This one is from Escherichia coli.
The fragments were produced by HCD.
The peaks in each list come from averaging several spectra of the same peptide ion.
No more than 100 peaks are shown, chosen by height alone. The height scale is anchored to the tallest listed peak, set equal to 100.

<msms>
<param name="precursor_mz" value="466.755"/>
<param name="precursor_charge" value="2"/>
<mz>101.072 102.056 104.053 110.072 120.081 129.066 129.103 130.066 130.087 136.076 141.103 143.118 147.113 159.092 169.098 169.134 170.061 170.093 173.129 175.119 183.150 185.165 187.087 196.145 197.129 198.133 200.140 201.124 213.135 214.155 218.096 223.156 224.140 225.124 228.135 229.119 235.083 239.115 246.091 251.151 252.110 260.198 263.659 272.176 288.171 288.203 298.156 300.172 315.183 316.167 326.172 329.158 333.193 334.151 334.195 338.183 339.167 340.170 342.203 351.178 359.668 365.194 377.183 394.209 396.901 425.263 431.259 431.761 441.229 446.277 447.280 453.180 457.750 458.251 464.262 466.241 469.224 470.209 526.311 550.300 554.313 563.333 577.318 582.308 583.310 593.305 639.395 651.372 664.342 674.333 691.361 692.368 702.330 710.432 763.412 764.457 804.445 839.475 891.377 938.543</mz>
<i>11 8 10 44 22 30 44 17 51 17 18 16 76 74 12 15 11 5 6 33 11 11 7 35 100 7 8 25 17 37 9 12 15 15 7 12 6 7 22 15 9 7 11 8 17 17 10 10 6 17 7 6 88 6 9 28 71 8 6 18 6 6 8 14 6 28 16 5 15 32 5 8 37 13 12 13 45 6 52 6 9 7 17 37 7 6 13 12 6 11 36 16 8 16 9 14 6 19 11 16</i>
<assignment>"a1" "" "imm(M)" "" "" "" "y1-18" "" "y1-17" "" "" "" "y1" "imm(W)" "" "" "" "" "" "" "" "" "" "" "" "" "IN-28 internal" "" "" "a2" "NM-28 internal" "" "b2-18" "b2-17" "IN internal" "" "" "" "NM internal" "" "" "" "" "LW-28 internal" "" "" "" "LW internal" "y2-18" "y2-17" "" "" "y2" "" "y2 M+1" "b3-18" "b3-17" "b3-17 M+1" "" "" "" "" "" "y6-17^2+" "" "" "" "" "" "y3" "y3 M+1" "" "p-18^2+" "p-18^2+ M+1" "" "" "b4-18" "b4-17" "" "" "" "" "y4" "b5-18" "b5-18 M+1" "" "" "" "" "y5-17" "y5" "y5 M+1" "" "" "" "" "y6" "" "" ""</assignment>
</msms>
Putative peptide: QINMLWK, firm, 99%
Modifications: none; Theoretical neutral mass: 931.4950 Da; Cleavages seen: 6 of 6; Stretches of unproven order: none